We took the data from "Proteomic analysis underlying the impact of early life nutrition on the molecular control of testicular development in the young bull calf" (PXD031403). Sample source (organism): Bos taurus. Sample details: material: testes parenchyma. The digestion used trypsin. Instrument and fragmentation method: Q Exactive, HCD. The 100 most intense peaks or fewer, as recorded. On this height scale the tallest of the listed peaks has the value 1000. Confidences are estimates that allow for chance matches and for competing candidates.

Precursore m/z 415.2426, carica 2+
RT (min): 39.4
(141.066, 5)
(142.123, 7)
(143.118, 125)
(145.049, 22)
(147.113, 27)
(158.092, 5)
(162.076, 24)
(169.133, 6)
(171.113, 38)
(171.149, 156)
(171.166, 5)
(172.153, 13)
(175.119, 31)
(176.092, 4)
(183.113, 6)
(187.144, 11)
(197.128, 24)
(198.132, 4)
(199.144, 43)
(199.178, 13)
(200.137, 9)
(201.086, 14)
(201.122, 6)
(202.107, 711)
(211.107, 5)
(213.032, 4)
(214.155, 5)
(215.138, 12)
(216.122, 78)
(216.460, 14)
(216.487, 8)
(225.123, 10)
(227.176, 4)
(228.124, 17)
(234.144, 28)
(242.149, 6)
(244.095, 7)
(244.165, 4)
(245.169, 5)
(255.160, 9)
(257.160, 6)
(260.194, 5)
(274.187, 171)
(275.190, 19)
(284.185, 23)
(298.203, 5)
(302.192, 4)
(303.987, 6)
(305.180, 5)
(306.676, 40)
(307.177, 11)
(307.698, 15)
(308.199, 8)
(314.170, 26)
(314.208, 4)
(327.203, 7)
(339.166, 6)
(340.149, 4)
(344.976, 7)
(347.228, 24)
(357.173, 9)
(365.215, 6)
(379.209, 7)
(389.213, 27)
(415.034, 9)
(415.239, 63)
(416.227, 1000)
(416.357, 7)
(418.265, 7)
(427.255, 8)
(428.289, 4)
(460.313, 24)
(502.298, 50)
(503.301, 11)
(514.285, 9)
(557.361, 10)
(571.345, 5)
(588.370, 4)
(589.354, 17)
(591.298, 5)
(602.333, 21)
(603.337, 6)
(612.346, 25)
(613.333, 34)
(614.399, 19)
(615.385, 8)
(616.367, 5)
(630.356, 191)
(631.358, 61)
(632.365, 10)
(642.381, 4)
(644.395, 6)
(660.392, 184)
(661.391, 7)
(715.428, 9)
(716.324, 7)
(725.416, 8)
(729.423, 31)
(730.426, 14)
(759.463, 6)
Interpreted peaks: 147.113 y1 +K | 260.194 y2 +L | 347.228 y3 +S | 460.313 y4 +L | 557.361 y5 +P | 644.395 y6 +S | 715.428 y7 +A | 158.092 a3 | 415.239 p++
Peptide: GGASPLSLK (confidence 0.90)
Modifications: none
Chemical formula: C36H64N10O12
Monoisotopic mass: 828.4705 Da
Matched intensity: 4%
Bond coverage: 7 of 8
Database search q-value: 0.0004
Source protein: DNA polymerase alpha subunit B (POLA2, Q58D13)
Position in protein: 188-196
Taxon: Bos taurus
Further peaks fit a co-eluting peptide: VVQLDVR (2+, m/z 414.75): 175.119 y1 | 199.144 b2 | 274.187 y2 | 327.203 b3 | 389.213 y3 | 502.298 y4 | 630.356 y5 | 729.423 y6